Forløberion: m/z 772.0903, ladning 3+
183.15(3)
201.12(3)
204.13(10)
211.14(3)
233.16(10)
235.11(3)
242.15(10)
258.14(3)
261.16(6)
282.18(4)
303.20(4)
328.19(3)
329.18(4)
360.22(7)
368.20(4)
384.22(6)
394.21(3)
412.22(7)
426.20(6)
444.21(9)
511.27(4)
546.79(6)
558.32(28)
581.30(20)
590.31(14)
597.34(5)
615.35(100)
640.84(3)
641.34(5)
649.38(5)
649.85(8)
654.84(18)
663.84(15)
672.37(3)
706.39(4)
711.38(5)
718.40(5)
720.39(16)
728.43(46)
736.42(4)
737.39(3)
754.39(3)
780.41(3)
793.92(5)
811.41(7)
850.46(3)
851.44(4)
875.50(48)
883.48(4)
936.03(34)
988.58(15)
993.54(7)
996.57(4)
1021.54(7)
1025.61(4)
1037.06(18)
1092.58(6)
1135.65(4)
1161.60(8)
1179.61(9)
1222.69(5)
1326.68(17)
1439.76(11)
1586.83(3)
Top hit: AGLSDPNRPIASFLFLGPTGVGK (confidence 0.75); or AGLSDPNRPIASFIFLGPTGVGK (confidence 0.25)
Measured neutral mass: 2313.249 Da
What each peak is for the leading candidate: {"183.15": "internal PI-CO", "201.12": "internal LS", "204.13": "y(2)", "211.14": "internal PI", "233.16": "internal FL-CO", "235.11": "internal SF", "242.15": "b(3)", "258.14": "internal GLS", "261.16": "internal FL", "282.18": "internal PIA", "303.20": "y(3)", "329.18": "b(4)", "360.22": "y(4)", "368.20": "internal PNR", "412.22": "internal PTGVG", "426.20": "b(5)-H2O", "444.21": "b(5)", "511.27": "b(10)++", "546.79": "b(11)++", "558.32": "y(6)", "581.30": "b(12)-H2O++", "590.31": "b(12)++", "597.34": "y(7)-H2O", "615.35": "y(7)", "649.38": "internal PNRPIA", "654.84": "b(13)-H2O++", "663.84": "b(13)++", "720.39": "b(14)++", "728.43": "y(8)", "793.92": "b(15)++", "811.41": "b(8)", "850.46": "b(16)++", "875.50": "y(9)", "936.03": "y(18)++", "988.58": "y(10)", "993.54": "y(19)++", "1021.54": "b(10)", "1037.06": "y(20)++", "1092.58": "b(11)", "1135.65": "y(11)", "1161.60": "b(12)-H2O", "1179.61": "b(12)", "1222.69": "y(12)", "1326.68": "b(13)", "1439.76": "b(14)", "1586.83": "b(15)"}

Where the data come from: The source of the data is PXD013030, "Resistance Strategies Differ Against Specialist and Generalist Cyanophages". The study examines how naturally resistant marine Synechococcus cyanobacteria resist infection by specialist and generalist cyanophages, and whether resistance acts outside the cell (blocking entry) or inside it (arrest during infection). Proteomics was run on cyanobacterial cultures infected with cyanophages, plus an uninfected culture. Recorded for this sample: organism: Synechococcus; treatment: cyanophage infection. Enzymatic digestion was performed using trypsin. Instrument: Q Exactive; fragmentation: HCD.